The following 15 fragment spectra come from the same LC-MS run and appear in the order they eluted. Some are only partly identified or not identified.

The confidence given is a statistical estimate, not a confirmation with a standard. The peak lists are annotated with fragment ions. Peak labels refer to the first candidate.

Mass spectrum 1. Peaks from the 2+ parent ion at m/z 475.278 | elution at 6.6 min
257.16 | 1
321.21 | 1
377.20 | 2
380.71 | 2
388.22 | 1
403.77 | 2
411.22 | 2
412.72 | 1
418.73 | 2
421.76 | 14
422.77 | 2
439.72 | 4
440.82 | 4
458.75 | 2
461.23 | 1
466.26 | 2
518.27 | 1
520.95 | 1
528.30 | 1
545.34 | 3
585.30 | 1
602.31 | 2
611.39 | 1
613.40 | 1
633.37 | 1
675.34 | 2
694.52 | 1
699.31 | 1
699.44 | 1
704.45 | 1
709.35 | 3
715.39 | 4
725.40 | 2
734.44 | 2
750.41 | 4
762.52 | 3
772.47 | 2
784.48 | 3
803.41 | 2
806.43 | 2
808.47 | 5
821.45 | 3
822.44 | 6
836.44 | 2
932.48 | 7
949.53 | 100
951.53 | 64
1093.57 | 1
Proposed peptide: not identified
Observed mass: 948.541 Da

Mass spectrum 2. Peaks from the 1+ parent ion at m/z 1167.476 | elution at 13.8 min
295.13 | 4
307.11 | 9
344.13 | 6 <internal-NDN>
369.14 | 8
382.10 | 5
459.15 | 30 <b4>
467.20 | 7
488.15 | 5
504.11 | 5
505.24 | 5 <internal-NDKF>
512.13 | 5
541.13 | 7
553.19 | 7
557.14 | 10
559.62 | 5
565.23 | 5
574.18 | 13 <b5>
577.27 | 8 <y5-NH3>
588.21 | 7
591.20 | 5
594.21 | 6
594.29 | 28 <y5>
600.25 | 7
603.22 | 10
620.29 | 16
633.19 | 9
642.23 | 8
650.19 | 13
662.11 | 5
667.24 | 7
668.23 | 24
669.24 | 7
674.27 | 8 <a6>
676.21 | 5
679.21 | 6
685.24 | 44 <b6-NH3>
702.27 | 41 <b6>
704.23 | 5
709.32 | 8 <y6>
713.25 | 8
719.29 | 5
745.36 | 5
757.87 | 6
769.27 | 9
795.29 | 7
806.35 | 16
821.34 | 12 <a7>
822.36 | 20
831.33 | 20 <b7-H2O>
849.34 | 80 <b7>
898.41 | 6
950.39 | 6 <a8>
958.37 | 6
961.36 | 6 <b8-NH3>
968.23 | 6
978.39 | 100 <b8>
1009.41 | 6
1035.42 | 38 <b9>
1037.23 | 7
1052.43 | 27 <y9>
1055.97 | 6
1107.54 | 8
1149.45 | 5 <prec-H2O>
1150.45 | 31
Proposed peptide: DNDNDKFEGN (95%)
Explained intensity: 56%
Cleavages seen: 7 of 9
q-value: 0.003
Observed mass: 1166.469 Da

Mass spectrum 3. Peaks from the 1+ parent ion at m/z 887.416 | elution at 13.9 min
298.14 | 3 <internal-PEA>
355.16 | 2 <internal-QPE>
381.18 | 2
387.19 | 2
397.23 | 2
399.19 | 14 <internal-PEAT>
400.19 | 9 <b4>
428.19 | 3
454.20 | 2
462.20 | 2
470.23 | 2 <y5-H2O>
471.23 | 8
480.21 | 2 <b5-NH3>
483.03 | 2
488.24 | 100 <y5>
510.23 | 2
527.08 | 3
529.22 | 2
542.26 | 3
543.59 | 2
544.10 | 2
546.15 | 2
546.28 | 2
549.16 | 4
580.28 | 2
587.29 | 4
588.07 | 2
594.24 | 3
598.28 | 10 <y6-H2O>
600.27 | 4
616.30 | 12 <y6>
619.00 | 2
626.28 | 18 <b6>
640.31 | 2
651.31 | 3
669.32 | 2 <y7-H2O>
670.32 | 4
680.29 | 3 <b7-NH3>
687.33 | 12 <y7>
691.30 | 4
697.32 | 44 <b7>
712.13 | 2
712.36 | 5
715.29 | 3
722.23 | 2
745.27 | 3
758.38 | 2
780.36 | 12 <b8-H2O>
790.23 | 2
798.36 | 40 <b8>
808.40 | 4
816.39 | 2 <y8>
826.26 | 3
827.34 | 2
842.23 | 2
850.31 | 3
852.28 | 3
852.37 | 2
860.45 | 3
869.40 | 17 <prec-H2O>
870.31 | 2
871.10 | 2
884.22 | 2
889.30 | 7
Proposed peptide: AEAQPEATA (98%)
Explained intensity: 71%
Cleavages seen: 7 of 8
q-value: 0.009
Observed mass: 886.409 Da

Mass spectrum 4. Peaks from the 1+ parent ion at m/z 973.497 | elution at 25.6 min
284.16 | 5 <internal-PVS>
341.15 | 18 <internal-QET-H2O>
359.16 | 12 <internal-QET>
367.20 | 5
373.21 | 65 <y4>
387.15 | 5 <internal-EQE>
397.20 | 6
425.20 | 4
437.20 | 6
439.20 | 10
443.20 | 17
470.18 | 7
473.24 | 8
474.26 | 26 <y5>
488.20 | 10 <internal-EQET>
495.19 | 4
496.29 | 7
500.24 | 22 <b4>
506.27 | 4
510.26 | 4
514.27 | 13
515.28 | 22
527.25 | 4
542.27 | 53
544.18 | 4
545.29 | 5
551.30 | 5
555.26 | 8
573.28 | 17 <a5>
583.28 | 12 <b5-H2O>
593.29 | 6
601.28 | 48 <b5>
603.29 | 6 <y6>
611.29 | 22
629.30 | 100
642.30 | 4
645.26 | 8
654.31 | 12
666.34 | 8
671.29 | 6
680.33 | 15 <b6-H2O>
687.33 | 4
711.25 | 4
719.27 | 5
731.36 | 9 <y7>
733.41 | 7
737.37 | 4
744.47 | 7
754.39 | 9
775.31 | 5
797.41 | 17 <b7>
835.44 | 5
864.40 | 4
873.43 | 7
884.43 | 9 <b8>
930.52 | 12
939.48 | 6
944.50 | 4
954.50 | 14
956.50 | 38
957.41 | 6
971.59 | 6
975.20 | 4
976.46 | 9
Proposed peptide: IEQETPVSA (95%)
Explained intensity: 36%
Cleavages seen: 6 of 8
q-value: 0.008
Observed mass: 972.490 Da
Likely interfering peptide: FASHVSPEV [z=1] - 443.20 = b4 | 542.27 = b5 | 629.30 = b6 | 754.39 = y7

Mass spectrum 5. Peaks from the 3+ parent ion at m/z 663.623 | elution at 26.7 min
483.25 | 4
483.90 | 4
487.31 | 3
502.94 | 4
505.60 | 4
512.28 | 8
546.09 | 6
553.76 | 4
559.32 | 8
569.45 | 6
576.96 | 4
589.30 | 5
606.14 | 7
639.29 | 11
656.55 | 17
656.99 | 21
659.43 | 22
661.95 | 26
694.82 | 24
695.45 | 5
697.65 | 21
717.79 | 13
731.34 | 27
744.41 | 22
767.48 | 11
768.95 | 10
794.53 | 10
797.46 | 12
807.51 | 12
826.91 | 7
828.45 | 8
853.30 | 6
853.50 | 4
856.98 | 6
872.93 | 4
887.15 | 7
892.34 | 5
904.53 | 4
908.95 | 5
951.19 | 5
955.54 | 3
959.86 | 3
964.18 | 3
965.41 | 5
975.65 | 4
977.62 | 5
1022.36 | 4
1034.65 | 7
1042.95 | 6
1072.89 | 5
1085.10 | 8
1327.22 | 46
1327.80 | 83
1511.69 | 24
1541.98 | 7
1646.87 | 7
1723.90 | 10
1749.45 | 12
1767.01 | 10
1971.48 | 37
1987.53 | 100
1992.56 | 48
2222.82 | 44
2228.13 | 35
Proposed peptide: unknown
Observed mass: 1987.847 Da

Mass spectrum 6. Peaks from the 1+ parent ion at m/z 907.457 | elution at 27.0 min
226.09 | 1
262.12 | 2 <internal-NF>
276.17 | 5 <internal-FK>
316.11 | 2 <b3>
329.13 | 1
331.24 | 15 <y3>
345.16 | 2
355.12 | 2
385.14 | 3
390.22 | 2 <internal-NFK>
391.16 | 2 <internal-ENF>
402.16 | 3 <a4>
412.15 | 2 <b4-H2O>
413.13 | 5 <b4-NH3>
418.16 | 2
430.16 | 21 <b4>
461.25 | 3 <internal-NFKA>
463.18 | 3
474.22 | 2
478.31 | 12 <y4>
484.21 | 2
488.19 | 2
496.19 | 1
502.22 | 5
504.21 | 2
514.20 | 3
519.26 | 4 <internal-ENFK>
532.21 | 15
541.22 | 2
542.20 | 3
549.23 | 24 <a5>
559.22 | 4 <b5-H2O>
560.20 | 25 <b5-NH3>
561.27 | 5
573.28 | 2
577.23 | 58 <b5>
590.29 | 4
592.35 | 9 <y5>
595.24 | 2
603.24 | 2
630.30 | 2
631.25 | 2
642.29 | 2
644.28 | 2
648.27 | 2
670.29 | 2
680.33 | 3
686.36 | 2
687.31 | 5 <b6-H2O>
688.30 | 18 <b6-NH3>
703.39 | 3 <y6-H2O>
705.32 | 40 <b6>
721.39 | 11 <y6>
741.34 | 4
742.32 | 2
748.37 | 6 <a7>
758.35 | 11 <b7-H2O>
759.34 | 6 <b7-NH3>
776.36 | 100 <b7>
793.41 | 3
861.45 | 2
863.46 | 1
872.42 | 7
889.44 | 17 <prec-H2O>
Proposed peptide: GEENFKAL (95%)
Explained intensity: 80%
Cleavages seen: 6 of 7
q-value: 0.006
Observed mass: 906.450 Da

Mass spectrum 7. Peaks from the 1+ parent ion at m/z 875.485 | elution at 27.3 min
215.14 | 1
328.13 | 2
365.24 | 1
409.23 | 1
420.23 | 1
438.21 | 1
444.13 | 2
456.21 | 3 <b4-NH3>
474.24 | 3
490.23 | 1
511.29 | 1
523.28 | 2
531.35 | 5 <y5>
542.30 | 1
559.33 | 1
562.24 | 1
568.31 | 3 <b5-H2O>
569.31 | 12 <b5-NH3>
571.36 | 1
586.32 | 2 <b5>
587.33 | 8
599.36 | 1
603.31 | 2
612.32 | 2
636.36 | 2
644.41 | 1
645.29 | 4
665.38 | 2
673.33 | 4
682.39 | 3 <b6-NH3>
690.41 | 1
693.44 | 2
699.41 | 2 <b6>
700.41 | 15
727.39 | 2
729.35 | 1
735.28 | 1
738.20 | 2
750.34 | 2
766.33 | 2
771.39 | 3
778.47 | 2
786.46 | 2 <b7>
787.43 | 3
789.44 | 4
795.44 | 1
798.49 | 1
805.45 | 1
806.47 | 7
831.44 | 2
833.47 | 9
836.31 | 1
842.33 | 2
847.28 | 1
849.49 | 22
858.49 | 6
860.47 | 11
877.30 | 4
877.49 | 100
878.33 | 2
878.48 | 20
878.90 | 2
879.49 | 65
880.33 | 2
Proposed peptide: ENTKLLSA (90%)
Explained intensity: 8%
Cleavages seen: 4 of 7
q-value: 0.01
Observed mass: 874.478 Da

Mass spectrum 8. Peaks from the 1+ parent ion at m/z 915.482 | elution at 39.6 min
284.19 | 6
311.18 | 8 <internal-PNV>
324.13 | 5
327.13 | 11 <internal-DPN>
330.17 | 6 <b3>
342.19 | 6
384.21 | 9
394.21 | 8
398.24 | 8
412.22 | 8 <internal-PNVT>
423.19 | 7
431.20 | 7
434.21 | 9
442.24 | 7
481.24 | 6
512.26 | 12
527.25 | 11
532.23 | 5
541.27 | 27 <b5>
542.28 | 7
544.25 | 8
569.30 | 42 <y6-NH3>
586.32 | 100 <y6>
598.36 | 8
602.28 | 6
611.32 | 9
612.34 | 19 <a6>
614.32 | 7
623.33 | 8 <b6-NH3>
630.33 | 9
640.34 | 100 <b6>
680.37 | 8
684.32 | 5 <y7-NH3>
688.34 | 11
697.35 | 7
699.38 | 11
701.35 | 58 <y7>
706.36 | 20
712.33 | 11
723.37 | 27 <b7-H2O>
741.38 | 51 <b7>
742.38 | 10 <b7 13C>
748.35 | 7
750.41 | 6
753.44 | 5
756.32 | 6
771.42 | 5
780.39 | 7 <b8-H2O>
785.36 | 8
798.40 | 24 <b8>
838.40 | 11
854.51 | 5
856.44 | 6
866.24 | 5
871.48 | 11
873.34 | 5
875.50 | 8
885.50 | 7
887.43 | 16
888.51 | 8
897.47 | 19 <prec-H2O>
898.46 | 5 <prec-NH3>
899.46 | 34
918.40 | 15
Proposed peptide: TLDPNVTGV (95%)
Explained intensity: 58%
Cleavages seen: 6 of 8
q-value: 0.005
Observed mass: 914.475 Da

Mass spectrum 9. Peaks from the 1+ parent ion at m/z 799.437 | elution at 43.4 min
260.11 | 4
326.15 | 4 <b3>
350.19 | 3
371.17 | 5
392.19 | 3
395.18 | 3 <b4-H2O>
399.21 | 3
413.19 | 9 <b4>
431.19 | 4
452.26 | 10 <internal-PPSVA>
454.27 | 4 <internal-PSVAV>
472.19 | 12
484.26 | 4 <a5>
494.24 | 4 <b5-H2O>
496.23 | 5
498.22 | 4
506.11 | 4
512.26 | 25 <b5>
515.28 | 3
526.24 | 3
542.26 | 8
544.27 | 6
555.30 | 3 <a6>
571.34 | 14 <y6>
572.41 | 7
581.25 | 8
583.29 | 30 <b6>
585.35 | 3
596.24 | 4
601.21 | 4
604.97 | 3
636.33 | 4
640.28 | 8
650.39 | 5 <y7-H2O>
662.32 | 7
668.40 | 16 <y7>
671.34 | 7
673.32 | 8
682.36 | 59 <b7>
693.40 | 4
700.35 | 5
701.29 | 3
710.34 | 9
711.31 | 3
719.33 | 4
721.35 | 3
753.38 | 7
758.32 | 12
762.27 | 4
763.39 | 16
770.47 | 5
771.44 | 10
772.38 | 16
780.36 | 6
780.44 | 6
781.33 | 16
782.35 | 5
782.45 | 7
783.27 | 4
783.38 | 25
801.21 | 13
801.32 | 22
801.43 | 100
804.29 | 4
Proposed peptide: MPPSVAVV (98%)
Explained intensity: 30%
Cleavages seen: 7 of 7
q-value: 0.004
Observed mass: 798.430 Da

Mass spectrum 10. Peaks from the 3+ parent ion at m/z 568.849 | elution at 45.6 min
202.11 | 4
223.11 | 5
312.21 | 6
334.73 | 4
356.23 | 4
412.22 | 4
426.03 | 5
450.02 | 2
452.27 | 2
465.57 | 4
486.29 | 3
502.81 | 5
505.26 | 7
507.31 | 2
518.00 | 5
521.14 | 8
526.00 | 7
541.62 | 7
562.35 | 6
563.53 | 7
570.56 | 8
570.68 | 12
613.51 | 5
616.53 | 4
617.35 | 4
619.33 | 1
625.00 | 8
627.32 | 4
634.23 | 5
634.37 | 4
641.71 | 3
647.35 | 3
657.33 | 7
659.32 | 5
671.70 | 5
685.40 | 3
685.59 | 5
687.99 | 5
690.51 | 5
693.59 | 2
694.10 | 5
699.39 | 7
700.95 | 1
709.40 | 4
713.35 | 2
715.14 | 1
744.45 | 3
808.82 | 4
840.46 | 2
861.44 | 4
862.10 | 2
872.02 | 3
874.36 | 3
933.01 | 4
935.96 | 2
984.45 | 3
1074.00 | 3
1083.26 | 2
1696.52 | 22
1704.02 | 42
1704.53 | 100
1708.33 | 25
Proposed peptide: unidentified
Observed mass: 1703.525 Da

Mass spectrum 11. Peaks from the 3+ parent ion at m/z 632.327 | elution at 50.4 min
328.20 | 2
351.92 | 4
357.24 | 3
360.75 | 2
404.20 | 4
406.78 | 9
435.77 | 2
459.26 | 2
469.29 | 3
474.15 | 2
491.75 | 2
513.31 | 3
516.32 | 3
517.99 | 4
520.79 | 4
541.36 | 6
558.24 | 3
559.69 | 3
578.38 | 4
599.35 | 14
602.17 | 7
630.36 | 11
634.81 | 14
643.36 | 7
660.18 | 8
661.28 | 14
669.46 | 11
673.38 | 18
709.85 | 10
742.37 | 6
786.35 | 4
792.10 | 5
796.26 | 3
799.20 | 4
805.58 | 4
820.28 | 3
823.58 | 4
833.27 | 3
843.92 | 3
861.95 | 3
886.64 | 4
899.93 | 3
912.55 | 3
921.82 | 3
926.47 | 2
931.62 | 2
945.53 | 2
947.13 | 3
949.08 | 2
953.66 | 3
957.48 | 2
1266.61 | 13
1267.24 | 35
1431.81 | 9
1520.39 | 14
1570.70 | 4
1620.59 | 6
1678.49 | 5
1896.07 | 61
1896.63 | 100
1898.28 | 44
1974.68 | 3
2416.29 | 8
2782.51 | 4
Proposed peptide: no confident match
Observed mass: 1893.959 Da

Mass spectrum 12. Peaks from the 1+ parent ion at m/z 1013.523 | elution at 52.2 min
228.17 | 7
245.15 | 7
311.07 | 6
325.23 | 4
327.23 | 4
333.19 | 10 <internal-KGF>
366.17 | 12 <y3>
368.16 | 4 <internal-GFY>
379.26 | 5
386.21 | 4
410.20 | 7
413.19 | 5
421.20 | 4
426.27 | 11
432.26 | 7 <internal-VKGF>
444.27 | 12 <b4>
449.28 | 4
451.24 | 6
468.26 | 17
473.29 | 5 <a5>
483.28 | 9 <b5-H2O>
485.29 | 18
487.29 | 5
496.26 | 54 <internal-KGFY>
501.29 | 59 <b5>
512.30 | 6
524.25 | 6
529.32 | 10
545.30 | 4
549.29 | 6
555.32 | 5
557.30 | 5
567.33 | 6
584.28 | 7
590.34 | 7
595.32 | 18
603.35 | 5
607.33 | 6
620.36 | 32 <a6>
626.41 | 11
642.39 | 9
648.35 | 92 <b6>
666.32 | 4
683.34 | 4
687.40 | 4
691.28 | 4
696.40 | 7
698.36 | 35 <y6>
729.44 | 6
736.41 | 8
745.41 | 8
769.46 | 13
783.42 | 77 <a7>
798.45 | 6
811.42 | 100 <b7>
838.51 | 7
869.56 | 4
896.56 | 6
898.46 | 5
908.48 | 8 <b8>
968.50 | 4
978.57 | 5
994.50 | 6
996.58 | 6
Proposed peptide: CLVKGFYPS (95%)
Explained intensity: 61%
Cleavages seen: 6 of 8
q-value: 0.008
Observed mass: 1012.516 Da

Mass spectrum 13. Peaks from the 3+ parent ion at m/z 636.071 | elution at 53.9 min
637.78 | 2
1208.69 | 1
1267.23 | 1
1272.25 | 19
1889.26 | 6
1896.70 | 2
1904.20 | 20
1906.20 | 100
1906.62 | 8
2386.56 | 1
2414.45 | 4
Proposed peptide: not identified
Observed mass: 1905.191 Da

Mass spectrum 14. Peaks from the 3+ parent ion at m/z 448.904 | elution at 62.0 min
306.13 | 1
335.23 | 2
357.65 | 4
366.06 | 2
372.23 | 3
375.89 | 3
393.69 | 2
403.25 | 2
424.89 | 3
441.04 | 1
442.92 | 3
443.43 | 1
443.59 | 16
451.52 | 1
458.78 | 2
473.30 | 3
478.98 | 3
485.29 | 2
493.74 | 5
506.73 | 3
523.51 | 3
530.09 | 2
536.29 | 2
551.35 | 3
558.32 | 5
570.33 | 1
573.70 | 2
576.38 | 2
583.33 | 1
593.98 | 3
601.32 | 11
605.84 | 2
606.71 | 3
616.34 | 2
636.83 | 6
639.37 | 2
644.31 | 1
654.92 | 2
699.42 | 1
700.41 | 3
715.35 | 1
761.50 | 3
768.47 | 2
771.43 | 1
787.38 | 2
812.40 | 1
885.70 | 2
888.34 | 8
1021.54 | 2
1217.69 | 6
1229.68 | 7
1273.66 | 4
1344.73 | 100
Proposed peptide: unknown
Observed mass: 1343.690 Da

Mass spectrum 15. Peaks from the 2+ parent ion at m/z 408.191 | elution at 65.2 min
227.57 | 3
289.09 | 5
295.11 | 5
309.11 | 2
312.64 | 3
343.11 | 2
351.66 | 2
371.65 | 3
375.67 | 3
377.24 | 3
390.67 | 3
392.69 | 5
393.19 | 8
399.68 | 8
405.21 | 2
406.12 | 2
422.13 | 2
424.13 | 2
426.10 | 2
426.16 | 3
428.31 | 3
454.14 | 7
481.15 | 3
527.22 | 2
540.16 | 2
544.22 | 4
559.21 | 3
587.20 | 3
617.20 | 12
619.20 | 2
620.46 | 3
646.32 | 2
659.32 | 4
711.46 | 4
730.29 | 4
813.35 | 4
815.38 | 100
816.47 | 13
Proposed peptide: unknown
Observed mass: 814.367 Da

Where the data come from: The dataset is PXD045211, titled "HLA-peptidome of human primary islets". The sample is from Homo sapiens. The study asks how interferon-alpha changes the HLA class I peptide repertoire presented by pancreatic beta cells, relevant to type 1 diabetes. This dataset holds the validation arm: HLA-I-bound peptides eluted from untreated primary human islet preparations from two non-diabetic donors, each injected twice. Digestion: none; peptides measured without protease treatment. The experiment used timsTOF SCP as its mass spectrometer.